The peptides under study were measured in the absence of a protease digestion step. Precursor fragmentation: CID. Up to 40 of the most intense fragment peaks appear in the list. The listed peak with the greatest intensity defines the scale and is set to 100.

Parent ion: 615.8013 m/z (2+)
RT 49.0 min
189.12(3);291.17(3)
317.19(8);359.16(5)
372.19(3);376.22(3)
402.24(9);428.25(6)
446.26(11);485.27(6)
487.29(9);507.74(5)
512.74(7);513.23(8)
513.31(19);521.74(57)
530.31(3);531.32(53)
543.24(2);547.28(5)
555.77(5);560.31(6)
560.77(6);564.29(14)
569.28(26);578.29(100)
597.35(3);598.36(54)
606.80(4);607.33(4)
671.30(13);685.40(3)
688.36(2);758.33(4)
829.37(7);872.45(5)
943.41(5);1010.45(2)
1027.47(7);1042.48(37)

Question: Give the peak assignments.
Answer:
- 189.12: y2
- 402.24: y4
- 560.31: y6
- 688.36: y7
- 872.45: y9
- 359.16: b3
- 543.24: b5
- 671.30: b6
- 758.33: b7
- 829.37: b8
- 943.41: b9
- 1042.48: b10
- 521.74: b10++
- 578.29: b11++
- 512.74: b10-H2O++
- 513.23: b10-NH3++
- 569.28: b11-H2O++
- 606.80: precursor-H2O++
- 372.19: internal SANV

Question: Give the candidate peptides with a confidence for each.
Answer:
#1 KDDPSQSANVLG, probability 99%

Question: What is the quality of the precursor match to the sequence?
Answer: The error is -0.6 ppm, given a calculated m/z of 615.8017.

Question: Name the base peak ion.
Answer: The ion observed at m/z 578.29 is b11++. It represents the first 11 residues (KDDPSQSANVL), charge 2+.

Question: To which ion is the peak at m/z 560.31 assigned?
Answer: m/z 560.31 is assigned as y6, that is, the last 6 residues (SANVLG), charge 1+.